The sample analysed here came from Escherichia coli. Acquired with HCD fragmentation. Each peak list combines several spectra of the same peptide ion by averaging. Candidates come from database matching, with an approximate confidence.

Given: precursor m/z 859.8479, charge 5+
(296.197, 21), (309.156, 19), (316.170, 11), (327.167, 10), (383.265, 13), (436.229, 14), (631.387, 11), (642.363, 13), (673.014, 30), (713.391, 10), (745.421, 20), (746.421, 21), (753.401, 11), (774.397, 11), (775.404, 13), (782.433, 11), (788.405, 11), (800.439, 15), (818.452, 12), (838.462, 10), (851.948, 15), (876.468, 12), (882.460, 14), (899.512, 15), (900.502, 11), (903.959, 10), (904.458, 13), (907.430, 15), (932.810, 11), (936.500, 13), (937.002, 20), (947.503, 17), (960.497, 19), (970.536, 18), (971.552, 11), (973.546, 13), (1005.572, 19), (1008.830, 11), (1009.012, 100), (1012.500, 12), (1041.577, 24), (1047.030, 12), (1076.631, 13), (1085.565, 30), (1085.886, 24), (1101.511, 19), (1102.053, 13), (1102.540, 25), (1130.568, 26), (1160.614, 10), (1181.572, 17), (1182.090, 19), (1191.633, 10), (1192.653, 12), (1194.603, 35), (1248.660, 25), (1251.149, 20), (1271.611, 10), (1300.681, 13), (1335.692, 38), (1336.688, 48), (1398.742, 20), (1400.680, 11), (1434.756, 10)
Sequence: MALVN[+0.9840]LSAVAAPAGTMPVVLGAGWPGVLLHEAVGHGLEGDFNR
Conf.: 90%
Next best: none in contention
Mods: deamidation on N5
Molecular formula: C193H304N52O55S2
Monoisotopic mass: 4294.2031 Da
Explained intensity: 42%
Stretches of unproven order: M1-L3, V4-V9, A11-M16, P17-V18, G21-A22, G26-V27, L28-H30, A32-V33, G34-H35, G36-D40, F41-R43
Annotated peaks: y3 +FNR 436.229, y8 907.430, y10 +GH 1101.511, y12 +AV 1271.611, y13 +E 1400.680, y16++ +LLH 882.460, y18++ +GV 960.497, y19++ +P 1009.012, y19+++ 673.014, y20++ +W 1102.053, y21++ +G 1130.568, y23++ +GA 1194.603, y24++ +L 1251.149, y25++ +V 1300.681, y27++ +PV 1398.742, y27+++ 932.810, b3 +MAL 316.170, b9 900.502, b10 +A 971.552, b13-H2O 1192.653, internal-PVV 296.197, internal-PAGT 327.167, internal-GVLL 383.265, y20++ 13C 1102.540